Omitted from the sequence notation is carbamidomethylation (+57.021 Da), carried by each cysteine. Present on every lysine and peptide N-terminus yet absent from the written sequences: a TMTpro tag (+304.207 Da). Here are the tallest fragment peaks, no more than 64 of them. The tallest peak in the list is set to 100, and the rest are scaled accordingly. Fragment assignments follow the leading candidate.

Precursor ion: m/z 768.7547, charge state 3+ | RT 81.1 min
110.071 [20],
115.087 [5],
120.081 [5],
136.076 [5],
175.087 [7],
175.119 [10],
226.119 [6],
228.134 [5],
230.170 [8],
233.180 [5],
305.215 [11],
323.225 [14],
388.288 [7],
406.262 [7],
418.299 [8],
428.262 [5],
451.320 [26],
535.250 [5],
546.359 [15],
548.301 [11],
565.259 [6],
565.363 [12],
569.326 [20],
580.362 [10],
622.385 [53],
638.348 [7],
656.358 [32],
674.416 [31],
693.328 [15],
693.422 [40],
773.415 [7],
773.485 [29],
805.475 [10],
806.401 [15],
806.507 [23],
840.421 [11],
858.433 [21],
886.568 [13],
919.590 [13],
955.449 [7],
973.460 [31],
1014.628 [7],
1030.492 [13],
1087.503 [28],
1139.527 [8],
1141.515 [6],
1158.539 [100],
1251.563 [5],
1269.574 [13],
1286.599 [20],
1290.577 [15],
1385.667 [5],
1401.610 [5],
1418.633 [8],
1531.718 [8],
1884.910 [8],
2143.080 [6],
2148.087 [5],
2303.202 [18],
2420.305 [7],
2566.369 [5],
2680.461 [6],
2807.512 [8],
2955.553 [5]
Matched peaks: 451.320: y1+ +K, 565.363: y2+ +N, 622.385: y3+ +G, 693.422: y4+ +A, 806.507: y5+ +L, 919.590: y6+ +I, 406.262: b1+ +T, 569.326: b2+ +Y, 656.358: b3+ +S, 858.433: b4+ +W(+15.99), 973.460: b5+ +D, 1087.503: b6+ +N, 1158.539: b7+ +A, 1286.599: b8+ +Q, 1385.667: b9+ +V, 638.348: b3-H2O+, 840.421: b4-H2O+, 955.449: b5-H2O+, 1141.515: b7-NH3+, 1269.574: b8-NH3+, 228.134: int. QV, 136.076: Imm-Y, 305.215: intact tag
Interpretation: TYSW(+15.99)DNAQVILAGNK
Chance of being right: 0.90
Also possible: -
Chemical formula: C91[13C]14H164N22[15N]4O31 | Theoretical neutral mass: 2303.2407 Da | Mass error: +0.7 ppm | Share of listed intensity explained: 55% | Backbone bonds with an ion: 14 of 14 | Protein match: Ras-related protein Rab-3C (Rab3c, P62824) | Protein positions: 130-144

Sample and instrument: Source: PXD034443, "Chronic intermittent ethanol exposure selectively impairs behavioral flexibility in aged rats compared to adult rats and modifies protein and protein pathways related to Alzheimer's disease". Organism of origin: Rattus norvegicus. Experimental condition: material: hippocampus; time: young adult (8 weeks old at start); tmt mix: ethanol gavage and water gavage rats; fraction: 6. Digestion: trypsin. Instrument used: Q Exactive HF.